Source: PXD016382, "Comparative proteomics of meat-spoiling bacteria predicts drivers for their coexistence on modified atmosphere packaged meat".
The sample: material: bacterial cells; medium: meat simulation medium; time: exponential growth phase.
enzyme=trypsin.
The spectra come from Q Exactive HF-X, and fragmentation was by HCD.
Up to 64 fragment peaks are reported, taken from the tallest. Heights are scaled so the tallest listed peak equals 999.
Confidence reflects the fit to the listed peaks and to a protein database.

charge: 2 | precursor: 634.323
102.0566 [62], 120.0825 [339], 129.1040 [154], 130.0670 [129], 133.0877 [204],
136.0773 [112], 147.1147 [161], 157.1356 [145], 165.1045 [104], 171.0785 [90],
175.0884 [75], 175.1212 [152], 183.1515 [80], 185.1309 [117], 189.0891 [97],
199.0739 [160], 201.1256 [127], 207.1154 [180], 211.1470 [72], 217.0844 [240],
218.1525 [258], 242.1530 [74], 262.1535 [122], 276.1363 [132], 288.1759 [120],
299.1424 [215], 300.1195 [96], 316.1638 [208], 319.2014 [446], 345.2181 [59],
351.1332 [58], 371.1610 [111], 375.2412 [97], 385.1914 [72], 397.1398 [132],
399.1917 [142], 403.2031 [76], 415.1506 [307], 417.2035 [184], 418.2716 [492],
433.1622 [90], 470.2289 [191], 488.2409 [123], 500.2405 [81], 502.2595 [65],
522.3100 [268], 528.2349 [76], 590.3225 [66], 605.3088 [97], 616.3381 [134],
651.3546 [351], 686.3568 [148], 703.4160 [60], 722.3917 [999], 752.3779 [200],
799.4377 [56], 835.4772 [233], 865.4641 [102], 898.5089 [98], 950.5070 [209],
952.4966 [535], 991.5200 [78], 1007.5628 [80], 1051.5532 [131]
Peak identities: 175.1212: y1; 262.1535: y2; 375.2412: y3; 522.3100: y4; 651.3546: y5; 722.3917: y6; 835.4772: y7; 950.5070: y8; 1051.5532: y9; 217.0844: b2; 433.1622: b4; 199.0739: b2-18; 300.1195: b3-18; 415.1506: b4-18; 528.2349: b5-18; 102.0566: a1; 189.0891: a2; 417.2035: int STDI; 120.0825: imm(F)
Interpretation: ESTDIAEFLSR - 99%
PTMs: none
Calculated monoisotopic mass: 1266.6092 Da
Explained intensity: 39%
Backbone bonds with an ion: 9 of 10
Observed mass: 1266.631 Da
Order not fixed by the main ion series: E1-S2